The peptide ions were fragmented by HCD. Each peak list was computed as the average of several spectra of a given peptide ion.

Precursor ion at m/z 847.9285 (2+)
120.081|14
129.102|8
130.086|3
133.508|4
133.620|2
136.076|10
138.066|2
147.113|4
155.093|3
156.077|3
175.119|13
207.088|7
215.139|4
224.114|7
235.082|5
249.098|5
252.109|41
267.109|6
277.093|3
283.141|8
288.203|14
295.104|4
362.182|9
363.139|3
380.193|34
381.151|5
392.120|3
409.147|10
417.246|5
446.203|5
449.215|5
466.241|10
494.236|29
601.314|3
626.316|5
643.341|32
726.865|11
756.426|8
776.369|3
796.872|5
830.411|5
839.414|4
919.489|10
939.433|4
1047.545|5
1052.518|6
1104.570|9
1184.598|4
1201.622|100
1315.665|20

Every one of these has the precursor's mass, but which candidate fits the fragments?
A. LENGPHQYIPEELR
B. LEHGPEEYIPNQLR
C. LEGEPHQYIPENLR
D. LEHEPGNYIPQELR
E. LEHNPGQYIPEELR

Final answer: E, LEHNPGQYIPEELR. Matched b and y ions stand at 12 for A, 5 for B, 3 for C, 6 for D and 17 for E.

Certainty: 99%
Identified fragments: 136.076 -> imm Y | 175.119 -> y1 | 215.139 -> a2 | 224.114 -> int(HN-CO) | 249.098 -> int(EH-H2O) | 252.109 -> int(HN) | 267.109 -> int(EH) | 283.141 -> int(PGQ) | 288.203 -> y2 | 362.182 -> b3-H2O | 363.139 -> int(EHN-H2O) | 380.193 -> b3 | 381.151 -> int(EHN) | 417.246 -> y3 | 446.203 -> int(PGQY) | 466.241 -> a4 | 494.236 -> b4 | 601.314 -> y10 2+ | 626.316 -> y5-NH3 | 643.341 -> y5 | 726.865 -> y12 2+ | 756.426 -> y6 | 776.369 -> b7 | 839.414 -> p-NH3 2+ | 919.489 -> y7 | 939.433 -> b8 | 1047.545 -> y8 | 1052.518 -> b9 | 1104.570 -> y9 | 1184.598 -> y10-NH3 | 1201.622 -> y10 | 1315.665 -> y11